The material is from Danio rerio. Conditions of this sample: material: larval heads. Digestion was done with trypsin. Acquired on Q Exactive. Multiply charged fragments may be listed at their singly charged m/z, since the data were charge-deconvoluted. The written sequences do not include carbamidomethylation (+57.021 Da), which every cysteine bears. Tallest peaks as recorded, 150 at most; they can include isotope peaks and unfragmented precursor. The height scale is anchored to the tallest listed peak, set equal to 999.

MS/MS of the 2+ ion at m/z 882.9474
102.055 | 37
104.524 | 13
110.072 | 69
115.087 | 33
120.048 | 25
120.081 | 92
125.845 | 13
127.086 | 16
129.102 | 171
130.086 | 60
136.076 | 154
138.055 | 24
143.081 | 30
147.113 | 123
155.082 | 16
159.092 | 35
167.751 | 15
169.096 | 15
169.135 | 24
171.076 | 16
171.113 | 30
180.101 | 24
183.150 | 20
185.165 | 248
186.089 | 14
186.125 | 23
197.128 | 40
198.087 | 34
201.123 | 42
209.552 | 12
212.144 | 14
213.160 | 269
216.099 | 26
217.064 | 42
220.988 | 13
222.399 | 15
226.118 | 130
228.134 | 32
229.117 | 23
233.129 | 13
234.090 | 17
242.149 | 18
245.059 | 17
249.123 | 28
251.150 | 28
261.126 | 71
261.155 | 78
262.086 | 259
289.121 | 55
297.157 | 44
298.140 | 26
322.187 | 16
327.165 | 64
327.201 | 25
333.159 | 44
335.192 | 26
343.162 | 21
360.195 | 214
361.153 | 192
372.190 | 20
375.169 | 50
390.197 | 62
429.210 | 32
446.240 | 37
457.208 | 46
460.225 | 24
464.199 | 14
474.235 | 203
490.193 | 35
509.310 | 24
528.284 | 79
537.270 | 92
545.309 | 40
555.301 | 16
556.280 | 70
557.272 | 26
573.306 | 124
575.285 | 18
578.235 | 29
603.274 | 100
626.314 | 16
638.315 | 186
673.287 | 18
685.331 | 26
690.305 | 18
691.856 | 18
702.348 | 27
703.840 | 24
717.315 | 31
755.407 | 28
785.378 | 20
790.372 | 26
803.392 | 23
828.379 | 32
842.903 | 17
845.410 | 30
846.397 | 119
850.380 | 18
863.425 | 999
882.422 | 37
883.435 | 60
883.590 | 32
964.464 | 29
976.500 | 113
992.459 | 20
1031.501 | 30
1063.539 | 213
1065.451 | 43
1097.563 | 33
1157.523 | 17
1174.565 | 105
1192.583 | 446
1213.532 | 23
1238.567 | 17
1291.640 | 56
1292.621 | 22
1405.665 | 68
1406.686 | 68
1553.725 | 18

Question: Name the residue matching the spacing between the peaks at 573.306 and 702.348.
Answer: The interval measures 129.042 and matches glutamate (E), residue mass 129.043.

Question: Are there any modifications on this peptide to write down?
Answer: Yes. To be listed: oxidation on M3.

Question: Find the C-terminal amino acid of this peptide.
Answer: K, lysine.

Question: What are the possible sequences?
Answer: VIM[Oxidation]NVESLPQTFENK
Match confidence: firm

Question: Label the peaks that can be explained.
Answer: 863.425 y7, 1192.583 y10, 213.160 b2, 262.086 internal-M[Oxidation]N, 185.165 a2, 360.195 b3, 1063.539 y9, 474.235 b4, 361.153 internal-M[Oxidation]NV, 638.315 y5, 129.102 y1-H2O, 226.118 internal-PQ, 573.306 b5, 147.113 y1, 846.397 y7-NH3, 976.500 y8, 1174.565 y10-H2O, 603.274 internal-PQTFE, 537.270 y4, 120.081 immonium F, 261.155 y2, 261.126 internal-IM[Oxidation], 556.280 b5-NH3, 327.165 internal-PQT, 390.197 y3, 130.086 y1-NH3, 1291.640 y11, 375.169 internal-IM[Oxidation]N, 457.208 b4-NH3, 201.123 internal-SL, 545.309 a5, 446.240 a4, 102.055 immonium E, 490.193 internal-M[Oxidation]NVE, 717.315 internal-PQTFEN, 845.410 y7-H2O, 249.123 internal-TF, 702.348 b6, 509.310 b5-CH4SO, 229.117 internal-VE, 343.162 internal-NVE, 372.190 y3-H2O, 234.090 internal-M[Oxidation]N-CO, 555.301 b5-H2O